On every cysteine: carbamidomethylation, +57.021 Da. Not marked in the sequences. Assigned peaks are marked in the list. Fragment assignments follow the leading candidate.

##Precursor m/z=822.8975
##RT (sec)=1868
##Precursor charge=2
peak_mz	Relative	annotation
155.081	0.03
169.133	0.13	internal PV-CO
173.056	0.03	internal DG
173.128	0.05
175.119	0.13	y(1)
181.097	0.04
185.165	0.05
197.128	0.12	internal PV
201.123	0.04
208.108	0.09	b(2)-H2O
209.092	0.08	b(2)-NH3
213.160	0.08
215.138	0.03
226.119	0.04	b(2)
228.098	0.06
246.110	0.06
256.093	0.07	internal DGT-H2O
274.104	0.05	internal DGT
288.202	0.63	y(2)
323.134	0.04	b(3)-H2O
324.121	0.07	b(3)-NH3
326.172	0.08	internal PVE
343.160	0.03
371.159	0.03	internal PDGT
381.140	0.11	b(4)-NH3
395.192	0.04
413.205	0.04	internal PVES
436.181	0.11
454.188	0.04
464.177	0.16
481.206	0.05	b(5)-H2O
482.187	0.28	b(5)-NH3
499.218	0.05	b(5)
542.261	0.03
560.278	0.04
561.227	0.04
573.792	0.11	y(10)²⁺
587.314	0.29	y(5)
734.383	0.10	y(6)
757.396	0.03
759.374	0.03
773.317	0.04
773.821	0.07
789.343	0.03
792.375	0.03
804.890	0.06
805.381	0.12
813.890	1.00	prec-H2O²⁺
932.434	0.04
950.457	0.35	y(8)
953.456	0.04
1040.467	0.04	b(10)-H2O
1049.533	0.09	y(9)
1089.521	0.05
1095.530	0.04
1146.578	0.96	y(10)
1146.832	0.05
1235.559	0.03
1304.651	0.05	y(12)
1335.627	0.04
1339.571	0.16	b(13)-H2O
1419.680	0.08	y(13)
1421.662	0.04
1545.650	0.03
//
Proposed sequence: QPDGTPVESFPSDLR (very high)
Formula: C71H109N19O26 | Mass error: +0.8 ppm | Bond coverage: 9 of 14 | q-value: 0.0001 | Measured neutral mass: 1643.780 Da | Order not fixed by the main ion series: Q1-P2, G4-T5, E8-S9, P11-D13

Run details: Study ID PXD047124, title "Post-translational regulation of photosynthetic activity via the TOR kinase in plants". The sample was sourced from Nicotiana benthamiana. Experimental condition: material: leaf; treatment: biotin labelling; time: 2 h; extract: streptavidin enrichment of biotinylated proteins. Protein cleavage by trypsin. Spectra were acquired by HCD fragmentation; the instrument was Q Exactive.